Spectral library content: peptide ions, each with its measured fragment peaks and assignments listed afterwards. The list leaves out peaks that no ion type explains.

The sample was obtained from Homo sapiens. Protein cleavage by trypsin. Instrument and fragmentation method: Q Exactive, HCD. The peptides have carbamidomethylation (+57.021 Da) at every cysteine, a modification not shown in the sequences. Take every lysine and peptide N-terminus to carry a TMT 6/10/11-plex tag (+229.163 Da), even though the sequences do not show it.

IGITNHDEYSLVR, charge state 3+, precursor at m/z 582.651
102.055  12 <immonium E>
110.071  100 <immonium H>
136.076  27 <immonium Y>
158.092  6 <y1-NH3>
175.119  34 <y1>
230.170  34 <tag ion>
253.094  5 <internal HD>
257.161  5 <y2-NH3>
315.258  5 <a1>
343.252  9 <b1>
400.275  19 <b2>
474.304  11 <y4>
482.257  10 <b7-NH3^2>
485.365  10 <a3>
490.770  11 <b7^2>
509.752  5 <y8^2>
513.359  17 <b3>
555.293  5 <b8^2>
596.396  4 <b4-H2O>
614.409  14 <b4>
637.365  19 <y5>
728.451  28 <b5>
748.396  6 <y6-H2O>
766.407  20 <y6>
881.437  27 <y7>
1018.489  5 <y8>
Assignment confidence: very high